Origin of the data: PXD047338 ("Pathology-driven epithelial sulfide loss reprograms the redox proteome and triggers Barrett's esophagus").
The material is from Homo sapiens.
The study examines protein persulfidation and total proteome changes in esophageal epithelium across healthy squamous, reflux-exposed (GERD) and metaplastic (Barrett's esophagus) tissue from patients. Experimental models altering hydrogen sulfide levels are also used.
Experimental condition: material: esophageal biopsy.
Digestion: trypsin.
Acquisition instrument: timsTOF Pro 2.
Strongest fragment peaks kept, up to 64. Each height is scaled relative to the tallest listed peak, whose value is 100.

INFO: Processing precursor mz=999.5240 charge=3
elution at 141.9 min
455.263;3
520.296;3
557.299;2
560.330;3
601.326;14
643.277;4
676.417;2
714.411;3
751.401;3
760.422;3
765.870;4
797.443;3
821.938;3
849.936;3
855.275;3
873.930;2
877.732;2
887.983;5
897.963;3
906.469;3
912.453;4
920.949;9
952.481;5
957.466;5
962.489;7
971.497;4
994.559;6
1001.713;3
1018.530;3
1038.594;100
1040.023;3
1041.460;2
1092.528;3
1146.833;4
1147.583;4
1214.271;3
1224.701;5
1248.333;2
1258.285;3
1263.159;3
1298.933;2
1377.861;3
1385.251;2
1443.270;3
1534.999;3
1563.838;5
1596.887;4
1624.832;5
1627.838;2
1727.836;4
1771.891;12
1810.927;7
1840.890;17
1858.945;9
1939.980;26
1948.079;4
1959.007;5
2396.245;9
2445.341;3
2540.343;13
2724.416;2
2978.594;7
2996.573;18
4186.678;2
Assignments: 601.326 y5 | 714.411 y6 | 1038.594 y9 | 1224.701 y11 | 952.481 y17 2+ | 455.263 b4 | 821.938 b14 2+ | 1771.891 b15 | 1858.945 b16 | 560.330 y10-H2O 2+ | 760.422 y14-H2O 2+ | 962.489 b8-NH3 | 1624.832 b14-H2O | 1840.890 b16-H2O | 920.949 b16-H2O 2+ | 1939.980 b17-H2O
Leading candidate: LNNLTFLYLDHNALESVPLNLPESLR with an M+1 precursor
Estimated confidence: leaning
Alternative assignments: -